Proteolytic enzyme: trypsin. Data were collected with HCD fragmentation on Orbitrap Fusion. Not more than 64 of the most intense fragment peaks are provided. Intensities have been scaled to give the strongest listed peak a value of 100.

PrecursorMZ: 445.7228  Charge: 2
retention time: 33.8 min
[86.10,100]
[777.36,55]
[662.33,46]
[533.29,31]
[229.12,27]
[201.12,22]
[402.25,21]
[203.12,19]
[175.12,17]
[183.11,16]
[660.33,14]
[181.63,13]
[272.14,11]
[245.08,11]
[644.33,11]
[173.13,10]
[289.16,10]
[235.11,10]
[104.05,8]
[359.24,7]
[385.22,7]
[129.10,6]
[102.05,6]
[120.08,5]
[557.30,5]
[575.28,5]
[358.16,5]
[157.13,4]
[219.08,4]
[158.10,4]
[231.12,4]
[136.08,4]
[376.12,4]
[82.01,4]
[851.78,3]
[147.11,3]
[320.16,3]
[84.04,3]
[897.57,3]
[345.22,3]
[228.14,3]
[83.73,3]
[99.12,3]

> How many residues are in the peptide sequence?
Its length is 7 residues.

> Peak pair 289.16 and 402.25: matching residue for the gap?
gap=113.09; residue=leucine or isoleucine (L/I); residue mass=113.08

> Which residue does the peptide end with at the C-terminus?
Arginine (R)

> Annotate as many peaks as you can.
86.10	Imm-L/I
777.36	y6
662.33	y5
533.29	y4
229.12	b2
201.12	a2
402.25	y3
175.12	y1
272.14	y2-NH3
245.08	internal DE
644.33	y5-H2O
289.16	y2
104.05	Imm-M
385.22	y3-NH3
102.05	Imm-E
358.16	b3
376.12	internal DEM
84.04	Imm-E-H2O
228.14	internal LN

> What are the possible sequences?
- LDEMLNR (very strong, 99%)

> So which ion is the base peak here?
m/z 86.10 is assigned as Imm-L/I, that is, the immonium ion of leucine or isoleucine.